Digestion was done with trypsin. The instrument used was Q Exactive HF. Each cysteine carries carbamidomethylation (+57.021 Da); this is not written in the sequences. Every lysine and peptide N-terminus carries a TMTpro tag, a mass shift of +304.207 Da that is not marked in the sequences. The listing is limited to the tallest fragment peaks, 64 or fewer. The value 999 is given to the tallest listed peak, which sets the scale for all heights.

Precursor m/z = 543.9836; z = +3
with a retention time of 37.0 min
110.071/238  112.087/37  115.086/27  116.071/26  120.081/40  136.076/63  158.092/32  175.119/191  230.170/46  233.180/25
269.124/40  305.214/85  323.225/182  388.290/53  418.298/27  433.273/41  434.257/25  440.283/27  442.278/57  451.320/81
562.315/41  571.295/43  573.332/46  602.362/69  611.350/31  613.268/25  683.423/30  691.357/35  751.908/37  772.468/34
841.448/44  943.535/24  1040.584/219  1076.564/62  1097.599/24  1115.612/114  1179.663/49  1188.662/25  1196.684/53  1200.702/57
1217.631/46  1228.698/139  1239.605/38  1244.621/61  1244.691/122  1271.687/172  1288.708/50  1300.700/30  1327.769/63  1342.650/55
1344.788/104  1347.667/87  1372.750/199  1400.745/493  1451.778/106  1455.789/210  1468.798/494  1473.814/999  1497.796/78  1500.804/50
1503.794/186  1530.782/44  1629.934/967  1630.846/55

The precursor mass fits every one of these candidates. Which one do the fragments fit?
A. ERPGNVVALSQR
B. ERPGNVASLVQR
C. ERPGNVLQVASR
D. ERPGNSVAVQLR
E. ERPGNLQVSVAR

B

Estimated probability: 0.99
What each peak is:
ion	m/z
imm(R-NH3)	112.087
y1-NH3	158.092
y1	175.119
tag ion	305.214
b1	434.257
b2-NH3	573.332
y5	602.362
y7	772.468
b5-NH3	841.448
y9	943.535
y10	1040.584
b8-H2O	1097.599
b8	1115.612
y11-NH3	1179.663
y11	1196.684
a9	1200.702
b9	1228.698
b10	1327.769
precursor	1629.934